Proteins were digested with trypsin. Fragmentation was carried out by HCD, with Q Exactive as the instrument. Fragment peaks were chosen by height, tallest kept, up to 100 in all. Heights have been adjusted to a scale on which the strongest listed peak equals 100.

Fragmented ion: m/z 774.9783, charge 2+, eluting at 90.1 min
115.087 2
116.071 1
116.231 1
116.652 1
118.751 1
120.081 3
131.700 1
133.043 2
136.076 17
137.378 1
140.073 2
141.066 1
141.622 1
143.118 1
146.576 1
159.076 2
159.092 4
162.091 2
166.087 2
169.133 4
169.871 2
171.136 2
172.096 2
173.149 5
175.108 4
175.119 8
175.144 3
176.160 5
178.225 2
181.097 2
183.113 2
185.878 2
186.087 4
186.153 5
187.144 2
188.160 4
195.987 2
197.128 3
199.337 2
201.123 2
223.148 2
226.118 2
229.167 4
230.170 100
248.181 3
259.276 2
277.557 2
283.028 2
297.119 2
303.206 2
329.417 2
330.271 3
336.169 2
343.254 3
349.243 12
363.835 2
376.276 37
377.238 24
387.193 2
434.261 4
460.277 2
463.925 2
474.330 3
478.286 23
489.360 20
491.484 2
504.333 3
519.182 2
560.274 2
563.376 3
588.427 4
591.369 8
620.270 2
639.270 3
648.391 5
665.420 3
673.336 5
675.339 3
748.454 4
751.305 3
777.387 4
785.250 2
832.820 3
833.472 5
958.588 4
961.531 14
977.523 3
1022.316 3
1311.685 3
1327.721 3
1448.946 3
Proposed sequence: (tmt)-FTLGQGQVIK(tmt) (confident)
Modified residues: a TMT 6/10/11-plex tag on the N-terminus and a TMT 6/10/11-plex tag on K10; Chemical formula: C66[13C]8H123N15[15N]2O18; Monoisotopic mass: 1547.9441 Da; Error: -1.3 ppm; Intensity explained: 56%; Backbone bonds with an ion: 8 of 9; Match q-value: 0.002
Ion assignments: tag ion = 230.170, y1 = 376.276, b1 = 377.238, b2 = 478.286, y2 = 489.360, b7 = 961.531, a1 = 349.243, b3 = 591.369, b6 = 833.472, b4 = 648.391, y3 = 588.427, y7 = 958.588, a3 = 563.376, Imm-F = 120.081, b2-H2O = 460.277